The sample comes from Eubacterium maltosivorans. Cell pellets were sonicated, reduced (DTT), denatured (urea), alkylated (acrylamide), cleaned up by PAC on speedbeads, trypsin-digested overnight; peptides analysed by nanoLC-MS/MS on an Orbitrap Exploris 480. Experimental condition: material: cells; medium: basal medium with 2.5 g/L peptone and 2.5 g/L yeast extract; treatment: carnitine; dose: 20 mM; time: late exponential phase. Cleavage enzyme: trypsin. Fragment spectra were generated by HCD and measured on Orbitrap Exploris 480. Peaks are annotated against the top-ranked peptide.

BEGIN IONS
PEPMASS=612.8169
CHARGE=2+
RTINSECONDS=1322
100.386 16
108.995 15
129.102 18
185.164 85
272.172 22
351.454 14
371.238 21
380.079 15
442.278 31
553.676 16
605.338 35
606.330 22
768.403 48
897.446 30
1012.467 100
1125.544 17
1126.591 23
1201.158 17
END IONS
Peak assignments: 272.172 (y2 +PR), 371.238 (y3 +V), 442.278 (y4 +A), 605.338 (y5 +Y), 768.403 (y6 +Y), 897.446 (y7 +E), 1012.467 (y8 +D), 1125.544 (y9 +L), 185.164 (a2)
Match: VLDEYYAVPR
Reliability: almost certain, 99%
Modifications: none
Calculated monoisotopic mass: 1223.6186 Da
Explained intensity: 71%
Cleavages seen: 8 of 9
Protein: TIGR03960 family B12-binding radical SAM protein (CPZ25_003240, A0A4P9C6Z8)
Taxon: Eubacterium maltosivorans
Order not shown by the fragments: P9-R10